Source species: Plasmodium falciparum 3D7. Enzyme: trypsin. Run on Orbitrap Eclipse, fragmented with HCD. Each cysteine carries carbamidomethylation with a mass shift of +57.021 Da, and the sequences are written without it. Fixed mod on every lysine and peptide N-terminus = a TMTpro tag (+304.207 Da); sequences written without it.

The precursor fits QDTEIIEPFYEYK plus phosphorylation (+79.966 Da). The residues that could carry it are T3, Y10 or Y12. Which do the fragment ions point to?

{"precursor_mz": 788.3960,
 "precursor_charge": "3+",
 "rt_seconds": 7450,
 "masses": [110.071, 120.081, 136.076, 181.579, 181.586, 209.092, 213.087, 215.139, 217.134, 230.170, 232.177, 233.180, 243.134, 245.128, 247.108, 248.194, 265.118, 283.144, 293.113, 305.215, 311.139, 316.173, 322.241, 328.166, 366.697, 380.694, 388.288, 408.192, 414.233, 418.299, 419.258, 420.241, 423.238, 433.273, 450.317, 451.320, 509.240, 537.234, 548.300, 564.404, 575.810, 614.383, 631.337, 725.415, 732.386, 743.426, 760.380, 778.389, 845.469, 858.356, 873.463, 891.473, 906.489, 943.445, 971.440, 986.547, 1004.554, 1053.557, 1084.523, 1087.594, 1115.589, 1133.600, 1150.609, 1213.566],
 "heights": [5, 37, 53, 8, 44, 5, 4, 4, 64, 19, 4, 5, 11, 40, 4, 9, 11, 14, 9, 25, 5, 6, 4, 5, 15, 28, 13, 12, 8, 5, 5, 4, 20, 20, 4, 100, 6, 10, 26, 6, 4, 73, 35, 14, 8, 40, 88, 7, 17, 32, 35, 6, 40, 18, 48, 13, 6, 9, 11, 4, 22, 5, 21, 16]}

The site is T3: QDT(ph)EIIEPFYEYK. The modification must be on T3, not on Y10, to fit b4 at 858.356, y4 at 906.489 and b5 at 971.440. With the modification on T3 there is a fit to y2 at 614.383, y3 at 743.426 and b5 at 971.440; with it on Y12 there is not.

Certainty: 99%
Peak labels:
immonium F	120.081
immonium Y	136.076
internal EI-28	215.139
internal PF-28	217.134
internal EI	243.134
internal PF	245.128
internal YE-28	265.118
internal FY-28	283.144
internal YE	293.113
cleaved tag	305.215
internal FY	311.139
internal PFY	408.192
b1	433.273
y1	451.320
internal T(ph)EII	537.234
b2	548.300
y6^2	575.810
y2	614.383
b3-98	631.337
y3-18	725.415
y3	743.426
b4-98	760.380
b4	858.356
b5-98	873.463
y4	906.489
a5	943.445
b5	971.440
b6-98	986.547
y5	1053.557
b6	1084.523
b7-98	1115.589
y6	1150.609
b7	1213.566